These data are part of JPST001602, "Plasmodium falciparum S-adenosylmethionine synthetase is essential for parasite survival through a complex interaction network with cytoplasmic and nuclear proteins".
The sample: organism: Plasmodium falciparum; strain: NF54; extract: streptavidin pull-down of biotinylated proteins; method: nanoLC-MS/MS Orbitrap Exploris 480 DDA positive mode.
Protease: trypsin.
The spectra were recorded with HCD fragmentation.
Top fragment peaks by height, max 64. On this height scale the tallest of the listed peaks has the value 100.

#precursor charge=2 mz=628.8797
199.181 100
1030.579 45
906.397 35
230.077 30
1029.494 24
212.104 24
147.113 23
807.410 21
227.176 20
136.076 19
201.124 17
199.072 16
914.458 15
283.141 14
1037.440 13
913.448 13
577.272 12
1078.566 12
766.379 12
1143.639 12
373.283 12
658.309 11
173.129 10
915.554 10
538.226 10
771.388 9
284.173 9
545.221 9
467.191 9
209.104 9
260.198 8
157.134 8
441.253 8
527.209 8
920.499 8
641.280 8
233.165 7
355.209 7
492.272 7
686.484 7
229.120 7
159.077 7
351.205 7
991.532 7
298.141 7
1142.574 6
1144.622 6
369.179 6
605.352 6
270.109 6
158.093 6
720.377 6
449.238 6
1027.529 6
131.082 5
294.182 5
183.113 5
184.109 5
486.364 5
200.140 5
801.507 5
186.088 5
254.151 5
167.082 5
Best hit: IIDNDSLILLK
Conf.: 99%
Calculated mass: 1255.7388 Da
Mass error: +4.8 ppm
Cleavages seen: 9 of 10
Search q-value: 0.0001
Precursor neutral mass: 1255.745 Da
Ions assigned:
| m/z | ion |
|---|---|
| 199.18 | a2 |
| 1030.58 | y9 |
| 147.11 | y1 |
| 227.18 | b2 |
| 373.28 | y3 |
| 658.31 | b6 |
| 915.55 | y8 |
| 771.39 | b7 |
| 260.20 | y2 |
| 641.28 | b6-NH3 |
| 686.48 | y6 |
| 486.36 | y4 |
| 801.51 | y7 |